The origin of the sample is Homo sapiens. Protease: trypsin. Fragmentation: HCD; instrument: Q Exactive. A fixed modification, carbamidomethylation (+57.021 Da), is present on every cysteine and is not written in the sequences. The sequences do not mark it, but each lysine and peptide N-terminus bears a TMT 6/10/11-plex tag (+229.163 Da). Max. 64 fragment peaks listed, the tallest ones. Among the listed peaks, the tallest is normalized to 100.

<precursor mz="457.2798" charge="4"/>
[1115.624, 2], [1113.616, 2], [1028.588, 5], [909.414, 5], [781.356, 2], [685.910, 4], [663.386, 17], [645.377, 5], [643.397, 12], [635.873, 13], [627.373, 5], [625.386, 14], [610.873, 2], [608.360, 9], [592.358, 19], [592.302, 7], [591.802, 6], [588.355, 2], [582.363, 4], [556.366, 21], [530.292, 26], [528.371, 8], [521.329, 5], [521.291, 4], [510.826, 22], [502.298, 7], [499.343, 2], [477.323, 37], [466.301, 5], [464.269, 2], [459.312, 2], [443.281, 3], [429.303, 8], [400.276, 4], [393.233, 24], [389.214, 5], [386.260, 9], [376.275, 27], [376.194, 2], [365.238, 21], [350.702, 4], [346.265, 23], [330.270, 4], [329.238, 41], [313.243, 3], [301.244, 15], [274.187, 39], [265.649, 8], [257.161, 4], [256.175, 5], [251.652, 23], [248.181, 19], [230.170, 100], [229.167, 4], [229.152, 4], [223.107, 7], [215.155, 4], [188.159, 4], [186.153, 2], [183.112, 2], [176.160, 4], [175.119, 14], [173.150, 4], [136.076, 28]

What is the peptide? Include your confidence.
#1 VQVSYKGETK | 99%

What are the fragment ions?
376.275 -> y1; 477.323 -> y2; 663.386 -> y4; 510.826 -> y5²⁺; 592.358 -> y6²⁺; 635.873 -> y7²⁺; 329.238 -> b1; 556.366 -> b3; 643.397 -> b4; 582.363 -> b6²⁺; 610.873 -> b7²⁺; 459.312 -> y2-H2O; 588.355 -> y3-H2O; 645.377 -> y4-H2O; 625.386 -> b4-H2O; 301.244 -> a1; 429.303 -> a2; 528.371 -> a3; 521.329 -> YK internal; 608.360 -> SYK internal; 136.076 -> Y immonium; 230.170 -> whole tag

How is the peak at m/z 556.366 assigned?
You are looking at b3 at m/z 556.366, which corresponds to the first 3 residues (VQV), charge 1+.

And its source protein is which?
Heat shock 70 kDa protein 1A (HSPA1A, P0DMV8), residues 103 to 112.